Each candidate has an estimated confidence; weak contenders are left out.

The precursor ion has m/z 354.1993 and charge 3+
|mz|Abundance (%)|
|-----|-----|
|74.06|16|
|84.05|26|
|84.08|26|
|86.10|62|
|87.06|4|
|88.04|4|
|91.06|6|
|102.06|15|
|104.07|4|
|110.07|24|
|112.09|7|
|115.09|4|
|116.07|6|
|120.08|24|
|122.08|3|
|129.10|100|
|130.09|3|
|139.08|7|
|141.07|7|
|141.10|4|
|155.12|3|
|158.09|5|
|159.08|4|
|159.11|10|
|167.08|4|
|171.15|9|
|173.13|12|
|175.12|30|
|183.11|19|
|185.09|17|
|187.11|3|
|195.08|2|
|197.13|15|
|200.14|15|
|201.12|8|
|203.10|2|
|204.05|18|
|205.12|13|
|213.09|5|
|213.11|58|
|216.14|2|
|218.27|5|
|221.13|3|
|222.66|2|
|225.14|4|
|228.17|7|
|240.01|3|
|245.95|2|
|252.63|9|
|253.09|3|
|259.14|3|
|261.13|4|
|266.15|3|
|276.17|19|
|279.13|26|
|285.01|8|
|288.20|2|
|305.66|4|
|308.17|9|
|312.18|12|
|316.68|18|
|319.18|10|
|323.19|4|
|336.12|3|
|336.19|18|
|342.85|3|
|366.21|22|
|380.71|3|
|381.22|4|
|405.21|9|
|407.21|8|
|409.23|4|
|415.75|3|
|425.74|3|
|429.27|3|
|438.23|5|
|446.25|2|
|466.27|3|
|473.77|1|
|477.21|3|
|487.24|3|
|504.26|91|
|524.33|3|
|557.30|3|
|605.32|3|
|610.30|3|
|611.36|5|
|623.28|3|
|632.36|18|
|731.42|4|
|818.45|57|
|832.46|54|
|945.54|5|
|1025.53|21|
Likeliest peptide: ETVVKPMTR
Confidence in the match: almost certain
Modified residues: none
Chemical formula: C45H81N13O14S
Mass error: +1.3 ppm
Bonds covered: 8 of 8
Protein: Unconventional myosin-Vc (MYO5C, Q9NQX4)
Protein positions: 383-391
Organism: Homo sapiens
Residues whose order the peaks leave open: none
Fragment ions: 74.06 -> immonium T, 84.05 -> immonium E-18, 84.08 -> immonium K-17, 102.06 -> a1, 112.09 -> immonium R-17, 158.09 -> y1-17, 175.12 -> y1, 203.10 -> a2, 213.09 -> b2-18, 252.63 -> y4^2+, 259.14 -> y2-17, 276.17 -> y2, 308.17 -> y5-17^2+, 316.68 -> y5^2+, 319.18 -> b6-17^2+, 366.21 -> y6^2+, 407.21 -> y3, 415.75 -> y7^2+, 466.27 -> y8^2+, 487.24 -> y4-17, 504.26 -> y4, 632.36 -> y5, 731.42 -> y6

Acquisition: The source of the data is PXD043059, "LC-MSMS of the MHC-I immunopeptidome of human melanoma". Species: Homo sapiens. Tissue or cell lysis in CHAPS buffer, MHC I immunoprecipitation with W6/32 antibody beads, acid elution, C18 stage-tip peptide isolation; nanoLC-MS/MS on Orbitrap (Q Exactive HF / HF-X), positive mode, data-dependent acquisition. Recorded for this sample: extract: MHC class I immunoprecipitated peptides. Sample preparation did not include digestion with a protease.